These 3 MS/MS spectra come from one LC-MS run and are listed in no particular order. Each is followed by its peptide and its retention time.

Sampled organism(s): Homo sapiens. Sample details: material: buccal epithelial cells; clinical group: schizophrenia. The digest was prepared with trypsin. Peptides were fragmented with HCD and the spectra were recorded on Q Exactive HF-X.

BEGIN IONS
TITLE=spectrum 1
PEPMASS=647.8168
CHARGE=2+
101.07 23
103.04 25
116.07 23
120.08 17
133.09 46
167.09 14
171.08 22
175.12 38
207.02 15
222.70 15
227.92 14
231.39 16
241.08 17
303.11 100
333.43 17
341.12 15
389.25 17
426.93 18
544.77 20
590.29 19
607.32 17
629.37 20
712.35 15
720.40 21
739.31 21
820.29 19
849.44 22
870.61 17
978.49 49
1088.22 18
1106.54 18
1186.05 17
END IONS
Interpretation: STQEEIW[Dioxidation]TLR, 90%
Peaks accounted for: 978.49 (y7) | 175.12 (y1) | 101.07 (imm(Q)) | 849.44 (y6) | 171.08 (b2-H2O) | 720.40 (y5) | 544.77 (y8-H2O++) | 590.29 (y4-NH3) | 1106.54 (y8) | 389.25 (y3) | 607.32 (y4)
Eluted at 39.7 min

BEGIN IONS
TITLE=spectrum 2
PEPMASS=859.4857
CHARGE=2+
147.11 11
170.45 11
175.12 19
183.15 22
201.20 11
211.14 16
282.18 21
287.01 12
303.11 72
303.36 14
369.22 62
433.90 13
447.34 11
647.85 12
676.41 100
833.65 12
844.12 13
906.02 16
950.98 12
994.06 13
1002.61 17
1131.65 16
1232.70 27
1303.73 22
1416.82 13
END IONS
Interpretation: GFPLATQ[Deamidated]LNVPPLPPR, 98%
Peaks accounted for: 676.41 (y6) | 369.22 (y3) | 1232.70 (y11) | 1303.73 (y12) | 183.15 (PL-CO internal) | 282.18 (PLA internal) | 175.12 (y1) | 1002.61 (y9) | 1131.65 (y10) | 211.14 (PL internal) | 1416.82 (y13)
Eluted at 62.0 min

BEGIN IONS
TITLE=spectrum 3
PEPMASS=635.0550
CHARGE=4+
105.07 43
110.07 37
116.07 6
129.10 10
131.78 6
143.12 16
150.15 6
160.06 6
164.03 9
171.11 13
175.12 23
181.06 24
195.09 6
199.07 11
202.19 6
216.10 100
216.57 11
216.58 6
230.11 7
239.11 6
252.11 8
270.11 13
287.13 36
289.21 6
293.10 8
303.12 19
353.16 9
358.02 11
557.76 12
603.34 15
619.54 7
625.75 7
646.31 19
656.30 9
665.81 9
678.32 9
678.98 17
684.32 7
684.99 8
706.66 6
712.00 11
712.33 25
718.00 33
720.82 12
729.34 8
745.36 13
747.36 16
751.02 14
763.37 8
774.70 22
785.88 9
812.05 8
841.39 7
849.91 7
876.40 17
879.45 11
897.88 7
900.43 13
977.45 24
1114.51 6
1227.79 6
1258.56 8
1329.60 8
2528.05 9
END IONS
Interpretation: SQAVTGGHTQIQAGSHTETVEQDR, 99%
Peaks accounted for: 216.10 (b2) | 110.07 (imm(H)) | 287.13 (b3) | 718.00 (y20+++) | 977.45 (y8) | 175.12 (y1) | 774.70 (y22+++) | 646.31 (y5) | 876.40 (y7) | 747.36 (y6) | 143.12 (AV-CO internal) | 751.02 (y21+++) | 171.11 (AV internal) | 270.11 (b3-NH3) | 900.43 (y16++) | 557.76 (y9++) | 720.82 (y13-NH3++) | 199.07 (b2-NH3) | 353.16 (TGGH internal) | 656.30 (y12-H2O++) | 785.88 (y14++) | 252.11 (GGH internal) | 1329.60 (y12) | 729.34 (y13++) | 1258.56 (y11) | 849.91 (y15++) | 230.11 (TQ internal) | 684.32 (y19+++) | 841.39 (y15-NH3++) | 195.09 (GH internal) | 1114.51 (y9) | 239.11 (HT internal)
Eluted at 21.1 min